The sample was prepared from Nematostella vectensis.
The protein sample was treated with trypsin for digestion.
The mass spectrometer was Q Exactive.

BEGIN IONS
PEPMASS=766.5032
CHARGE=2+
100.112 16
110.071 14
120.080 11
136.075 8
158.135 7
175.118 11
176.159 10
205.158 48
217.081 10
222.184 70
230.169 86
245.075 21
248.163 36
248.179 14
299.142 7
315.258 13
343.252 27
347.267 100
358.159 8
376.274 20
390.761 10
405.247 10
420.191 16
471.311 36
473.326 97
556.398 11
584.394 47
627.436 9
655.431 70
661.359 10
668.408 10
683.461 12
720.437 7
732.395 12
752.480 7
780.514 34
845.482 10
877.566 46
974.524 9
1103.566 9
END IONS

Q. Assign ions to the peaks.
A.
mz,ion
230.17,tag ion
315.26,a1+
343.25,b1+
376.27,y1+
390.76,y5++
405.25,int PPPI
471.31,b2+
473.33,y2+
556.40,a3+
584.39,b3+
627.44,a4+
655.43,b4+
683.46,y4+
752.48,b5+
780.51,y5+
877.57,y6+

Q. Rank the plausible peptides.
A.
- (+229.16)-LQLAPPPIPK(+229.16), secure